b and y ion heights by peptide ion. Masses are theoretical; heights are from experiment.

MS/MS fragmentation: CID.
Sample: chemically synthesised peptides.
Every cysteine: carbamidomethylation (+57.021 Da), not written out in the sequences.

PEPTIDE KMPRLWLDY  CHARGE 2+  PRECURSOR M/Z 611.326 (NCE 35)
182.081 , 2 (y1);
260.143 , 8 (b2);
297.108 , 7 (y2);
406.734 , 2 (b6^2+);
410.192 , 2 (y3);
463.276 , 13 (b7^2+);
481.758 , 3 (y7^2+);
513.297 , 4 (b4);
520.789 , 100 (b8^2+);
547.279 , 7 (y8^2+);
596.271 , 3 (y4);
626.381 , 4 (b5);
709.356 , 1 (y5);
812.460 , 9 (b6);
925.544 , 11 (b7);
962.509 , 95 (y7);
1040.571 , 4 (b8);
1093.550 , 27 (y8)

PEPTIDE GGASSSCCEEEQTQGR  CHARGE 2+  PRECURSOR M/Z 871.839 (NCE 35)
273.119 , 2 (b4);
360.151 , 45 (b5);
447.183 , 4 (b6);
461.247 , 79 (y4);
589.305 , 82 (y5);
607.214 , 5 (b7);
648.751 , 8 (y10^2+);
692.267 , 7 (y11^2+);
718.348 , 92 (y6);
735.783 , 16 (y12^2+);
767.245 , 8 (b8);
779.299 , 46 (y13^2+);
814.817 , 19 (y14^2+);
843.328 , 3 (y15^2+);
847.390 , 74 (y7);
896.287 , 13 (b9);
976.433 , 51 (y8);
1025.330 , 26 (b10);
1136.464 , 100 (y9);
1154.372 , 34 (b11);
1282.431 , 40 (b12);
1296.494 , 45 (y10);
1383.479 , 72 (b13);
1470.558 , 20 (y12);
1511.537 , 30 (b14);
1557.590 , 4 (y13);
1568.559 , 5 (b15)

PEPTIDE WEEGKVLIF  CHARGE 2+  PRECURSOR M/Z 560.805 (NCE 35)
166.086 , 24 (y1);
279.170 , 24 (y2);
315.648 , 8 (b5^2+);
316.129 , 48 (b2);
365.182 , 2 (b6^2+);
392.254 , 3 (y3);
421.724 , 10 (b7^2+);
445.172 , 15 (b3);
478.266 , 60 (b8^2+);
491.323 , 3 (y4);
502.193 , 3 (b4);
619.418 , 3 (y5);
630.288 , 10 (b5);
676.439 , 26 (y6);
729.357 , 8 (b6);
805.482 , 100 (y7);
842.441 , 53 (b7);
934.524 , 8 (y8);
955.525 , 90 (b8)

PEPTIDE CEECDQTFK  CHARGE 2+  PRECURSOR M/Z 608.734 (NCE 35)
262.147 , 13 (y4^2+);
290.081 , 29 (b2);
294.181 , 12 (y2);
395.229 , 20 (y3);
399.676 , 2 (y6^2+);
419.123 , 26 (b3);
464.197 , 3 (y7^2+);
523.287 , 23 (y4);
528.719 , 2 (y8^2+);
579.154 , 8 (b4);
638.314 , 25 (y5);
694.181 , 17 (b5);
798.345 , 56 (y6);
822.239 , 7 (b6);
923.287 , 6 (b7);
927.388 , 100 (y7);
1056.430 , 6 (y8);
1070.355 , 8 (b8)

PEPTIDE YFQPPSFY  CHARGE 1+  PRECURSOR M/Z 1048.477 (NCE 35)
513.234 , 4 (y4);
610.287 , 100 (y5);
720.335 , 10 (b6);
738.346 , 7 (y6);
867.404 , 28 (b7)